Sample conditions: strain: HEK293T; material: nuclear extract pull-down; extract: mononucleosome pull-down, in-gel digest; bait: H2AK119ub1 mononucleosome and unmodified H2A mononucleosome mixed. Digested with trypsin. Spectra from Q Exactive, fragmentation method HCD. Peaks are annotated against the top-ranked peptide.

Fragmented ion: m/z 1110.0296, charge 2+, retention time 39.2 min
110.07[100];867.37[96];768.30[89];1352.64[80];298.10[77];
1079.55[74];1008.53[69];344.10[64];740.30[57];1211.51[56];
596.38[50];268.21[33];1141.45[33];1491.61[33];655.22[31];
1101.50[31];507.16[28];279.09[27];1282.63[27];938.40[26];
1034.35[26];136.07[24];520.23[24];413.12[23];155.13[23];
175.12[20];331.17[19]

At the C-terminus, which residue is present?
K, that is, lysine.

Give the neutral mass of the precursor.
2218.045 Da [(m/z − 1.00728) × 2].

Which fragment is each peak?
110.07 (imm(H)) | 155.13 (y1) | 268.21 (y2) | 298.10 (b2) | 413.12 (b3) | 596.38 (y6) | 655.22 (b5) | 740.30 (a6) | 768.30 (b6) | 867.37 (b7) | 938.40 (b8) | 1008.53 (y10) | 1079.55 (y11) | 1101.50 (prec-NH3²⁺) | 1211.51 (b11)

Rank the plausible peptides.
  HC[+57.0215]DQNLVASDAPGEEGTGILK[+8.0142], 0.99

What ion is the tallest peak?
The peak at m/z 110.07 is assigned to imm(H), which represents the immonium ion of histidine.

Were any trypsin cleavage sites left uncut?
There are none.

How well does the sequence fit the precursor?
The calculated m/z comes out at 1110.0281, for an error of +1.4 ppm.